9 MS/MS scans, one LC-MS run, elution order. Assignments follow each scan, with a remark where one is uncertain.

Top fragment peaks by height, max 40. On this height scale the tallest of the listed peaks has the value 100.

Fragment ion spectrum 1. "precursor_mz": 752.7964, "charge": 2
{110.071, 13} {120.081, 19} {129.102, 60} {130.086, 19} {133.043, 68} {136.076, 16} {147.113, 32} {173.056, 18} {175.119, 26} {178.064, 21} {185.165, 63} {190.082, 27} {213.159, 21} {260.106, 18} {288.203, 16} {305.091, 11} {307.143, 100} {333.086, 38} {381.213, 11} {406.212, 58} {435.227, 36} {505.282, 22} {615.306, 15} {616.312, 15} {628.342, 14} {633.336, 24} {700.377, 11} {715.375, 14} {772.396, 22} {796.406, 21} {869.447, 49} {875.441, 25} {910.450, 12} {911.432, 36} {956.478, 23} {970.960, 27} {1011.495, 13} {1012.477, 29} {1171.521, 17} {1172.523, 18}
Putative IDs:
* GDC[+57.0215]C[+57.0215]TN[+0.9840]YQVVC[+57.0215]K | almost certain, 98%
Monoisotopic mass: 1503.5792 Da
Observed mass: 1503.578 Da
Order taken from the database: G1-D2
Peak assignments:
y2+	307.143
imm(C(cam))	133.043
y1-H2O+	129.102
y3+	406.212
b3+	333.086
y7+	911.432
y1+	147.113
y8+	1012.477
y5+	633.336
y4+	505.282
y6+	796.406
y1-NH3+	130.086
VC[+57.0215] internal	260.106
b2+	173.056
imm(Y)	136.076
y5-NH3+	616.312
a3+	305.091

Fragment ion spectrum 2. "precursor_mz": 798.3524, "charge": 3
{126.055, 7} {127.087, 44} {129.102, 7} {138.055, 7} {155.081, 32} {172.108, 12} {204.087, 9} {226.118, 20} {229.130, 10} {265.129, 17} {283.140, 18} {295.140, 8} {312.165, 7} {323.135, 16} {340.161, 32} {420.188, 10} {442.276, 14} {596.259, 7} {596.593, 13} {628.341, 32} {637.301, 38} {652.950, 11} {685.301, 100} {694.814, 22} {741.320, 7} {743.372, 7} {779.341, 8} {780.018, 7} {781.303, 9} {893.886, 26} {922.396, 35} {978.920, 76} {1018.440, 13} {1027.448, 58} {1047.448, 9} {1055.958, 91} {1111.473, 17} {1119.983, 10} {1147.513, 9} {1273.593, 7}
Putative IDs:
* GPQGPP[+15.9949]GP[+15.9949]P[+15.9949]GDDGMRGEDGEIGPR | about even, 40%
Observed mass: 2392.035 Da
Peak assignments:
y21++	1055.958
y19++	978.920
y20++	1027.448
a2+	127.087
y12++	637.301
y18++	922.396
y6+	628.341
b2+	155.081
b4+	340.161
y17++	893.886
y13++	694.814
PQ internal	226.118
b3+	283.140
y22-NH3++	1111.473
b3-H2O+	265.129
b4-NH3+	323.135
y4+	442.276
y20-H2O++	1018.440
y22++	1119.983
b5-NH3+	420.188
y21-NH3++	1047.448
y23+++	779.341
y7+	743.372
y12+	1273.593
y3-NH3+	312.165

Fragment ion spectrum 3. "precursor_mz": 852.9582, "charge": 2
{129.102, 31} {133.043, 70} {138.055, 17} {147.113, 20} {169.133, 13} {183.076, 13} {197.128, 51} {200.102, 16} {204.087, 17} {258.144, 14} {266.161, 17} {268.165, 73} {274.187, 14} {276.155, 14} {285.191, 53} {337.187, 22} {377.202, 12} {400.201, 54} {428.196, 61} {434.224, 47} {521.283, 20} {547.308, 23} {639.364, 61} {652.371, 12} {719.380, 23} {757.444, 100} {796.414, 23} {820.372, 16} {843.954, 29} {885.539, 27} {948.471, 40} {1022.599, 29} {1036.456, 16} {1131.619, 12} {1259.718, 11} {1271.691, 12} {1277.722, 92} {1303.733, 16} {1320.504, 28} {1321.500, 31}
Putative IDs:
* [+26.0157]-IGAC[+57.0215]PSAHKPLLGTEK | highly likely, 85%
Monoisotopic mass: 1703.9029 Da
Observed mass: 1703.902 Da
Order taken from the database: I1-G2, P5-A7, P10-L11
Peak assignments:
y7+	757.444
y12+	1277.722
b3+	268.165
imm(C(cam))	133.043
b4+	428.196
y12++	639.364
a4+	400.201
b2+	197.128
y4+	434.224
b9+	948.471
y1-H2O+	129.102
parent-H2O++	843.954
y9+	1022.599
y8+	885.539
y13++	719.380
y5+	547.308
y1+	147.113
PSAHK internal	521.283
HK internal	266.161
b8+	820.372
y2+	276.155
y2-H2O+	258.144
a2+	169.133
y3+	377.202
b12+	1271.691
y12-H2O+	1259.718

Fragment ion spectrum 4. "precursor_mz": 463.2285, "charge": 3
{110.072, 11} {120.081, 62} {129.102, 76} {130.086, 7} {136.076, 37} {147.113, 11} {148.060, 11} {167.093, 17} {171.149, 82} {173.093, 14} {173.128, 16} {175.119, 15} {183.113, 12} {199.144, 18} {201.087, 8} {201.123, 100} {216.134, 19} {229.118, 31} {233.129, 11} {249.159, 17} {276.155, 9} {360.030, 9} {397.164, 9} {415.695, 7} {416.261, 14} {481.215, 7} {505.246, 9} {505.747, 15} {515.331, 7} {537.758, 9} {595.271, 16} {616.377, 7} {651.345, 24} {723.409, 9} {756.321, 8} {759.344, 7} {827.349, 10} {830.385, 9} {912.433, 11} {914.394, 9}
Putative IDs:
* VVDLMAH[+57.0215]MASKE | about even, 55%
* VVDLMAHM[+57.0215]ASKE | less likely, 15%
The fragments leave the site open.
Observed mass: 1386.664 Da
Peak assignments under the best match:
a2+	171.149
b2+	199.144
y10++	595.271
y3-H2O++	173.093
imm(H)	110.072
y1+	148.060
y9++	537.758
y2+	276.155
MAH[+57.0215] internal	397.164
y7+	830.385
y7++	415.695
y6+	759.344
y8++	481.215

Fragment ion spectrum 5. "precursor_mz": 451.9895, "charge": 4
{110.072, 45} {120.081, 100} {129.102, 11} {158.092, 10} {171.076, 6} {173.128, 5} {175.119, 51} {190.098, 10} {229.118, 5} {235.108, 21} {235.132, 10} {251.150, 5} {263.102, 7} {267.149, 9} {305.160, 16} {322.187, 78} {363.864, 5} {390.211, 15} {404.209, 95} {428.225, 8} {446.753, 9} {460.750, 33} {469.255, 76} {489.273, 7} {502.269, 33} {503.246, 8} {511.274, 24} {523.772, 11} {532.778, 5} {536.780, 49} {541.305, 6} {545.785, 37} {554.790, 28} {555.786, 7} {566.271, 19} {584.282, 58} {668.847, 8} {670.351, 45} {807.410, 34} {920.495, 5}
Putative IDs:
* [+57.0215]-VRDIEHLTSLDFFR | more likely than not, 70%
Observed mass: 1803.929 Da
Peak assignments:
imm(F)	120.081
b6++	404.209
y2+	322.187
y3+	469.255
y4+	584.282
y1+	175.119
imm(H)	110.072
b5+	670.351
b9-H2O++	545.785
b6+	807.410
b7++	460.750
b8-H2O++	502.269
b9++	554.790
b8++	511.274
DF-CO internal	235.108
y4-H2O+	566.271
y2-NH3+	305.160
a1+	129.102
y3++	235.132
y1-NH3+	158.092
b3+	428.225
b11++	668.847
DF internal	263.102
b4+	541.305
HL internal	251.150
DI internal	229.118
b7+	920.495

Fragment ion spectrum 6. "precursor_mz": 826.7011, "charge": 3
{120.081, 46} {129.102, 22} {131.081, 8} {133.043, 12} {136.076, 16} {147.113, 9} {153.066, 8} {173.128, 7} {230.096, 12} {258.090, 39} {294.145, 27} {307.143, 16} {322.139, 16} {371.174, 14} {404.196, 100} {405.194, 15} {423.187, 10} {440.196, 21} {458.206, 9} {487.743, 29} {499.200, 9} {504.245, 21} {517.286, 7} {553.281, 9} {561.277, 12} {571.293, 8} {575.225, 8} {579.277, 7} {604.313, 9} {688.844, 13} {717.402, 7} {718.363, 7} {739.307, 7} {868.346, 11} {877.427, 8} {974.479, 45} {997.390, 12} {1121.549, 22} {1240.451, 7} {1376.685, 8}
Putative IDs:
* [+57.0215]-TYTVGC[+57.0215]EEC[+57.0215]TVFPC[+57.0215]LSIPC[+57.0215]K | more likely than not, 65%
Observed mass: 2477.081 Da
Peak assignments:
y3+	404.196
imm(F)	120.081
y8+	974.479
PC[+57.0215] internal	258.090
y8++	487.743
a2+	294.145
y1-H2O+	129.102
y9+	1121.549
b4-H2O+	504.245
imm(Y)	136.076
b2+	322.139
y2+	307.143
PC[+57.0215]L internal	371.174
b8+	997.390
PC[+57.0215]-CO internal	230.096
y9++	561.277
imm(C(cam))	133.043
b7+	868.346
b3+	423.187
y5+	604.313
PC[+57.0215]LS internal	458.206
y1+	147.113
y7+	877.427
PC[+57.0215]LSI internal	571.293
a1+	131.081
b5+	579.277
b6+	739.307
b10-H2O+	1240.451
y6+	717.402

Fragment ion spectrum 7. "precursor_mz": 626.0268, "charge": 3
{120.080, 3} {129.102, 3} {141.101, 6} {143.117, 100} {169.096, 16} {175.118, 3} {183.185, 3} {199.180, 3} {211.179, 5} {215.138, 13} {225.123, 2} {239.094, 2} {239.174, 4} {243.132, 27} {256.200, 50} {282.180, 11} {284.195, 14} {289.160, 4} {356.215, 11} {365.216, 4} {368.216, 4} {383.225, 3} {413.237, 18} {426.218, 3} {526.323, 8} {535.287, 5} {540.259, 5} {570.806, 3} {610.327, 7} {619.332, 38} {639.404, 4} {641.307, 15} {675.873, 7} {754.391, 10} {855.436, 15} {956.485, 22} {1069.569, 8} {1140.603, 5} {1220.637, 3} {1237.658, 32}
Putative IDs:
* [+57.0215]-ILELLPALTTLTNHNR | more likely than not, 70%
Observed mass: 1875.059 Da
Peak assignments:
a1+	143.117
a2+	256.200
y11++	619.332
y11+	1237.658
LE internal	243.132
y8+	956.485
b3+	413.237
PA internal	169.096
y7+	855.436
y5+	641.307
b2+	284.195
LT internal	215.138
LEL internal	356.215
LPA internal	282.180
y6+	754.391
b4+	526.323
y9+	1069.569
y11-H2O++	610.327
y12++	675.873
PA-CO internal	141.101
y9++	535.287
y10+	1140.603
y4+	540.259
b5+	639.404
y2+	289.160
PALT internal	383.225
y3+	426.218
y1+	175.118
y10++	570.806
y11-NH3+	1220.637
LE-H2O internal	225.123

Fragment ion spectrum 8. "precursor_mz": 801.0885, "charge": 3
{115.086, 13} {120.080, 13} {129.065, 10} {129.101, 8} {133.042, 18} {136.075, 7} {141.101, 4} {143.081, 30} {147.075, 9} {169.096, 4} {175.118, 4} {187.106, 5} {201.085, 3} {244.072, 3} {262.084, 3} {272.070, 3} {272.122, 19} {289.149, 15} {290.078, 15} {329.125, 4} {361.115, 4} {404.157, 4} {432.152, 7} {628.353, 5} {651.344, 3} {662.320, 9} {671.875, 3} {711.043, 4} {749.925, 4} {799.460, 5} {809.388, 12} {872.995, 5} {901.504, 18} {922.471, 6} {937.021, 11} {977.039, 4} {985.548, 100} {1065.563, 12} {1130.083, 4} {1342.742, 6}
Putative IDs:
* AAEC[+57.0215]PAGFVRPPLIIFSVD[-18.0106]GFR | more likely than not, 80%
Observed mass: 2400.244 Da
Peak assignments:
y18++	985.548
b2+	143.081
b3+	272.122
imm(C(cam))	133.042
y16++	901.504
EC[+57.0215] internal	290.078
imm(F)	120.080
a2+	115.086
y19++	1065.563
y7+	809.388
y17++	937.021
AG internal	129.065
y6+	662.320
b4+	432.152
y12+	1342.742
y8+	922.471
SV internal	187.106
y14++	799.460
y15++	872.995
PAGFVR internal	628.353
y13++	749.925
y20++	1130.083
PA internal	169.096
C[+57.0215]PA internal	329.125
y1+	175.118
y18-NH3++	977.039
a4+	404.157
PA-CO internal	141.101
AEC[+57.0215] internal	361.115
y12++	671.875
AE internal	201.085
EC[+57.0215]-H2O internal	272.070
EC[+57.0215]-CO internal	262.084

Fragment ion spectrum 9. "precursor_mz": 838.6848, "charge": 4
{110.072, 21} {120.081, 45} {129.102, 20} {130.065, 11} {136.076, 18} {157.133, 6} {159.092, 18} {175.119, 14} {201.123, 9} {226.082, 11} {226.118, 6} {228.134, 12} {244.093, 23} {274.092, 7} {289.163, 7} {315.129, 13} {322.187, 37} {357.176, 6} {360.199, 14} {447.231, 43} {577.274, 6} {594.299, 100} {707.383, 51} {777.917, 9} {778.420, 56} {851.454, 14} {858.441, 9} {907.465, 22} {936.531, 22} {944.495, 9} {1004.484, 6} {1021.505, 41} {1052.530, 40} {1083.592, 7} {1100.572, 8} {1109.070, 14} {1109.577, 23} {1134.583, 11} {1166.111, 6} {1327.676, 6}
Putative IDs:
* LAHPFSLAVFEDKVFWTDIINEAIFSANR as its M+1 isotope | almost certain, 99%
Monoisotopic mass: 3349.7135 Da
Observed mass: 3350.710 Da (M+1 peak)
Order taken from the database: L1-H3, P4-V9, E11-D12, K13-V14, T17-D18
Peak assignments:
y5+	594.299
y7+	778.420
y6+	707.383
imm(F)	120.081
y4+	447.231
y9+	1021.505
b18++	1052.530
b3+	322.187
NE internal	244.093
b19++ isotope	1109.577
b9+	936.531
y8+	907.465
imm(H)	110.072
imm(W)	159.092
y3+	360.199
y1+	175.119
b19++	1109.070
b15++	851.454
NEA internal	315.129
IN internal	228.134
NE-H2O internal	226.082
y10+	1134.583
b16++	944.495
b14++	777.917
SL internal	201.123
b22+++	858.441
y2+	289.163
b10+	1083.592
a2+	157.133
y9-NH3+	1004.484
INE internal	357.176
b12+	1327.676
y5-NH3+	577.274

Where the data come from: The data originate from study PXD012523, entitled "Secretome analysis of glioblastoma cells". The sample originates from Homo sapiens. Experimental condition: strain: LN308 glioblastoma cell line; material: conditioned medium (secretome); medium: serum-free DMEM; extract: ethanol-precipitated proteins, tryptic digest. The protease here was trypsin. Acquisition details: instrument Q Exactive, fragmentation HCD.